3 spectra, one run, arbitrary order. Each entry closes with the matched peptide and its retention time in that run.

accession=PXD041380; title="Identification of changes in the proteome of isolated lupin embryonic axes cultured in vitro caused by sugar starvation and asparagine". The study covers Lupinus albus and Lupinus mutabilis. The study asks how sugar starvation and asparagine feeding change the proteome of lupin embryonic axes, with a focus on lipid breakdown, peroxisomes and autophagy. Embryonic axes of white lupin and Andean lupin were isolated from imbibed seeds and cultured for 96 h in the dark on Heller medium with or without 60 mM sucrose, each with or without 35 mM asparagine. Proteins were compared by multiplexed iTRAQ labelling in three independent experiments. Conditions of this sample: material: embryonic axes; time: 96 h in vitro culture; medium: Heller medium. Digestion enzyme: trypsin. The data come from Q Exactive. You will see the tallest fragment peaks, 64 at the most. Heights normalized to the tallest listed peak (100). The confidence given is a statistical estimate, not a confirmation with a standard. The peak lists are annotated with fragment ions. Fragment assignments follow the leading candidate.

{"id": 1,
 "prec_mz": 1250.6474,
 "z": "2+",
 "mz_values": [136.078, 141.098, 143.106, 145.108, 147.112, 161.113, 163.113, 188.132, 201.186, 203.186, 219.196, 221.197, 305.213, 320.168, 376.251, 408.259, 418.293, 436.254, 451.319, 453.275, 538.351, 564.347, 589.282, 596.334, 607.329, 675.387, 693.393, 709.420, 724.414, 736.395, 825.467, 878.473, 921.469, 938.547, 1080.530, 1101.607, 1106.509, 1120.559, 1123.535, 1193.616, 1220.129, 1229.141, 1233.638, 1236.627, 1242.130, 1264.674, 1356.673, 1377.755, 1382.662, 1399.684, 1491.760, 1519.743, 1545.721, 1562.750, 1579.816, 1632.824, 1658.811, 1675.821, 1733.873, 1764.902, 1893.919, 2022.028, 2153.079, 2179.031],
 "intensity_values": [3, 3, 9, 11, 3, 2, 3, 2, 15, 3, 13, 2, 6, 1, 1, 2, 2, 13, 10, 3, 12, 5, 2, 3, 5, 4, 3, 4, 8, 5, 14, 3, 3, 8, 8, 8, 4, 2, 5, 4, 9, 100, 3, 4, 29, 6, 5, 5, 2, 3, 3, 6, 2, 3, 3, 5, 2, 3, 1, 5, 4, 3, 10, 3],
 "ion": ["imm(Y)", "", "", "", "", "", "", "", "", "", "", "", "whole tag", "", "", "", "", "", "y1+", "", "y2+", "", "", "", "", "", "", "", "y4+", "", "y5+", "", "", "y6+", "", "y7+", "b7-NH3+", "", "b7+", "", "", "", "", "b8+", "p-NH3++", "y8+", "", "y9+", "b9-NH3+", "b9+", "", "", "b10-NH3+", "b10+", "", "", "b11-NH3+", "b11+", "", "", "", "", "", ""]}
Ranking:
1) M(ox)K(itraq8)EGQNDIYYITGESK(itraq8), 0.99
RT: 92.4 min

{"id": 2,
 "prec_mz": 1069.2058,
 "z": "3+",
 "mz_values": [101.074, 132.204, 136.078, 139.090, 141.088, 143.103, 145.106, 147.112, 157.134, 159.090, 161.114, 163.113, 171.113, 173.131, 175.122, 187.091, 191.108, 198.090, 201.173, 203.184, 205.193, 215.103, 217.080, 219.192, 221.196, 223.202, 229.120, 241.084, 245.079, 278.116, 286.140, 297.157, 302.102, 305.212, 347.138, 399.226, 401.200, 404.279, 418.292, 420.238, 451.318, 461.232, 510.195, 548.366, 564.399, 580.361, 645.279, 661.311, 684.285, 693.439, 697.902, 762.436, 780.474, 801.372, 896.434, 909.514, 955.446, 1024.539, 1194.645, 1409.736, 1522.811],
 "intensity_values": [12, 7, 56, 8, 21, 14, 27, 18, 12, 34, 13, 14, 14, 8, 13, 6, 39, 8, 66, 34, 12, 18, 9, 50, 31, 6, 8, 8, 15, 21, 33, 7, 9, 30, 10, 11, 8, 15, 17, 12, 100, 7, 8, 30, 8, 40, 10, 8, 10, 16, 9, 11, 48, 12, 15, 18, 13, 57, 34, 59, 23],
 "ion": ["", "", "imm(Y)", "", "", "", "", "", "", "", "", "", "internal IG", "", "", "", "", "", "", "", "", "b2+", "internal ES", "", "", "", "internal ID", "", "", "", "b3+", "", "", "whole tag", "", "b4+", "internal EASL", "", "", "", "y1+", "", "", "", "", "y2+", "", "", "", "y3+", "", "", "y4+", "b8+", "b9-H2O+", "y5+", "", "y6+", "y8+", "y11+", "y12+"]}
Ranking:
1) VDAIDEASLEYNYSIIGGTGLDESLEK(itraq8), 0.99
RT: 137.4 min

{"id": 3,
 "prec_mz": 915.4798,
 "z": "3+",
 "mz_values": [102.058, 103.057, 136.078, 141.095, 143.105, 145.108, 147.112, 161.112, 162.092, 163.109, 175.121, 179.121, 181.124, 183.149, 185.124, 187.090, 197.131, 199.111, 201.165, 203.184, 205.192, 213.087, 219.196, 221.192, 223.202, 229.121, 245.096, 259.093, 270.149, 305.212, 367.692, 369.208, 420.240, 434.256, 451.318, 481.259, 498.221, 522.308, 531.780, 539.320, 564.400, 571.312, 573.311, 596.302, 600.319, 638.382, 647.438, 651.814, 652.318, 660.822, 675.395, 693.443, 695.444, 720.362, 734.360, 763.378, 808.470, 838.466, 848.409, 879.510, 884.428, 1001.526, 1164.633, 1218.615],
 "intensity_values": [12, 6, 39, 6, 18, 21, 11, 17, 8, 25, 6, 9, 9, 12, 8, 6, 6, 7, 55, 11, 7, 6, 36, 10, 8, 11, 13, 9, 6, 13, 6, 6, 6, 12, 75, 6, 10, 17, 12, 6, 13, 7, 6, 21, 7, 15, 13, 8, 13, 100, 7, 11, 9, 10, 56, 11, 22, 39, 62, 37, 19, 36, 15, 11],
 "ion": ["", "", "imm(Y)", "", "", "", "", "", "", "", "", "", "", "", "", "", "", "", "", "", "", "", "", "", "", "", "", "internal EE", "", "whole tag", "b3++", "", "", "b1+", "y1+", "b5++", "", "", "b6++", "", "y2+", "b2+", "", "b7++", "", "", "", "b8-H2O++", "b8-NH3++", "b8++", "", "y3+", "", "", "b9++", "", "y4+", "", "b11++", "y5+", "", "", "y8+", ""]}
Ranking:
1) (itraq8)-EHYLNTEEFIDAVAN(deam)ELK(itraq8), 0.99
RT: 156.7 min